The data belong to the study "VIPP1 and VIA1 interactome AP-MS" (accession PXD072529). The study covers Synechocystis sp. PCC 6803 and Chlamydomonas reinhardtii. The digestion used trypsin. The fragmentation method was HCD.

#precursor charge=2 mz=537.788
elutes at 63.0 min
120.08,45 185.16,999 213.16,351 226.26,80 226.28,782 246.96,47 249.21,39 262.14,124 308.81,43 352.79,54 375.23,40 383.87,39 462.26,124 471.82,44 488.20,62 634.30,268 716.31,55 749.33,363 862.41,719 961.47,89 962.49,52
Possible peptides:
1) LVLDGDSLDK	99%
Mods: none | Monoisotopic mass: 1073.5605 Da | Bond coverage: 6 of 9 | From protein: Uncharacterized protein (CHLRE_12g497350v5, A0A2K3D3G3) | Species: Chlamydomonas reinhardtii | Measured neutral mass: 1073.561 Da | Residues whose order the peaks leave open: L1-V2, G5-D6, D9-K10
Peak assignments: 185.16 a2, 862.41 y8, 749.33 y7, 213.16 b2, 634.30 y6, 462.26 y4, 262.14 y2, 375.23 y3